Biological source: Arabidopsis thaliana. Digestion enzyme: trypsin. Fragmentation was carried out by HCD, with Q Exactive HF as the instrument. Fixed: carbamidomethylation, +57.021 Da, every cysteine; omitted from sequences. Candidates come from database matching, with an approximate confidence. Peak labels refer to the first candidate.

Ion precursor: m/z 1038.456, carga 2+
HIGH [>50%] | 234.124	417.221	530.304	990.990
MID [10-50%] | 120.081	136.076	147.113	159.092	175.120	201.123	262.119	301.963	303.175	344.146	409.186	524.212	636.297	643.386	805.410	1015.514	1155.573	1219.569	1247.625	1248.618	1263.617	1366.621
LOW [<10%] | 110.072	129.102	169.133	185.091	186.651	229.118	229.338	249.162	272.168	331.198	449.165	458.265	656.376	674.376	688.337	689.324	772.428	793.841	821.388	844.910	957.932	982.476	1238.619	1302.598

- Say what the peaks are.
  y1+ +R	175.12
y2+ +Q	303.18
y3+ +N	417.22
y4+ +L	530.30
y5+ +I	643.39
y6+ +E	772.43
y8+ +NE	1015.51
y10+ +GM(+15.99)	1219.57
y11+ +M(+15.99)	1366.62
b2+ +NF	262.12
b3+ +F	409.19
b4+ +D	524.21
y10-CH4SO+	1155.57
a2+	234.12
imm. F	120.08
imm. W	159.09

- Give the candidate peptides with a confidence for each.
  NFFDWM(+15.99)GM(+15.99)NEEILNQR
Match probability: 0.99

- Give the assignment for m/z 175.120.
  Peak m/z 175.120 -> y1+: the last residue (R), charge 1+.

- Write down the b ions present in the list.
  b2, b3 and b4.

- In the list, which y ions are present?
  y1, y2, y3, y4, y5, y6, y8, y10 and y11.